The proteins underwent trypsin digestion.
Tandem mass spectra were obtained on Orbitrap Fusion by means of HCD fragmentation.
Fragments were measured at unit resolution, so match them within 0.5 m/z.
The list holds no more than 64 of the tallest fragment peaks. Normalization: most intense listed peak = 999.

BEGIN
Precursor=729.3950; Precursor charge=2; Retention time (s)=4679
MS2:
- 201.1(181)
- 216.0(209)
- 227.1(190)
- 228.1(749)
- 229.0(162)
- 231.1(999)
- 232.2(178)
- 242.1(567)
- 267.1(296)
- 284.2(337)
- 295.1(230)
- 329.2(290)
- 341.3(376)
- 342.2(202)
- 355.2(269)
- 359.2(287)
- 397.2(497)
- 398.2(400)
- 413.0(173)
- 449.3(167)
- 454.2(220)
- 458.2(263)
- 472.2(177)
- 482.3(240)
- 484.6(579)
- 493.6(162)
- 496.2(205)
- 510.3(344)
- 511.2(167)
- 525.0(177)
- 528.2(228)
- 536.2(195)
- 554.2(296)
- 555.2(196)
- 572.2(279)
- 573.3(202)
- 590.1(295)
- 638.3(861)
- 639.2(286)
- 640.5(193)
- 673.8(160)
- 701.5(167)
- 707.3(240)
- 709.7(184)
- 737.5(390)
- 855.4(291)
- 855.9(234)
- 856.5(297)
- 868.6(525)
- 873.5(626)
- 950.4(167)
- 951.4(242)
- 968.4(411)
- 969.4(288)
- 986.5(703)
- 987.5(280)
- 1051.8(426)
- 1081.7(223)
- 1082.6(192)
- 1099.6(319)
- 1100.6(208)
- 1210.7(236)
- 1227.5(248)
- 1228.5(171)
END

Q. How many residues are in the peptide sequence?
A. 14 amino acid residues.

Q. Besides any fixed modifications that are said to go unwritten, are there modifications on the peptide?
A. No modification to report.

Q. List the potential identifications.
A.
1. LNTSSSPGELLQVL (almost certain)

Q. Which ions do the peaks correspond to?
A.
- 228.1: b2
- 231.1: y2
- 329.2: b3
- 341.3: y3-H2O
- 359.2: y3
- 454.2: y4-H2O
- 472.2: y4
- 572.2: b6-H2O
- 590.1: b6
- 855.4: b9-H2O
- 868.6: y8
- 873.5: b9
- 986.5: b10
- 987.5: b10 13C
- 1081.7: b11-H2O
- 1099.6: b11
- 1100.6: b11 13C
- 1210.7: b12-NH3
- 1227.5: b12
- 1228.5: b12 13C

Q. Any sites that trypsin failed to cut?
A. There are none.

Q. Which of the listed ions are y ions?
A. y2, y3, y4 and y8.